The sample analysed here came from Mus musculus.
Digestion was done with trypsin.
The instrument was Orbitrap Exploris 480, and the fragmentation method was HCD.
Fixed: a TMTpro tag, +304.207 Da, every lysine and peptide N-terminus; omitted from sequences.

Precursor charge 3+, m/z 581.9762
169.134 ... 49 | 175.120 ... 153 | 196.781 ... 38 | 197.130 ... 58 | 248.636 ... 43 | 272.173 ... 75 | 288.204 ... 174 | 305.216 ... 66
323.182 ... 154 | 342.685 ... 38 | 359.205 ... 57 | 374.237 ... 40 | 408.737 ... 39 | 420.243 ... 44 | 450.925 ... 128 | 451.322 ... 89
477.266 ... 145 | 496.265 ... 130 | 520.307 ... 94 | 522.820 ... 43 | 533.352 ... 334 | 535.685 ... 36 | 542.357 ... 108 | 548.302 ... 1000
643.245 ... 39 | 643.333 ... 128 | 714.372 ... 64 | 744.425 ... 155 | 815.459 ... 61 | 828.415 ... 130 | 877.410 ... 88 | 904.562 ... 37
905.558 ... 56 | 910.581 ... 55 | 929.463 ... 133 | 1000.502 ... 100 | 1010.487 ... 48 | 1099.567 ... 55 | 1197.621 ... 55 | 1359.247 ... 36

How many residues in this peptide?
A total of 14 residues.

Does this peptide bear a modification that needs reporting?
No modification to report.

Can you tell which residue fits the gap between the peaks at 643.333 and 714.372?
The spacing comes out at 71.039. That corresponds to alanine (A), residue mass 71.037.

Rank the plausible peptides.
DGAPVATNAFHSPR
Probability correct: 99%

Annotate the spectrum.
169.134 = internal PV-CO; 175.120 = y(1); 197.130 = internal PV; 248.636 = y(4)++; 272.173 = y(2); 305.216 = tag ion; 359.205 = y(3); 420.243 = b(1); 477.266 = b(2); 496.265 = y(4); 520.307 = a(3); 548.302 = b(3); 643.333 = y(5); 714.372 = y(6); 744.425 = b(5); 815.459 = b(6); 828.415 = y(7); 929.463 = y(8); 1000.502 = y(9); 1099.567 = y(10)

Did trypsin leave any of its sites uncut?
None were missed.

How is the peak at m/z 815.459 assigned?
m/z 815.459 is b(6): the first 6 residues (DGAPVA), charge 1+.

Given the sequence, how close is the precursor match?
The deviation from the calculated m/z of 581.9748 is +2.5 ppm.

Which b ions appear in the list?
b1, b2, b3, b5 and b6.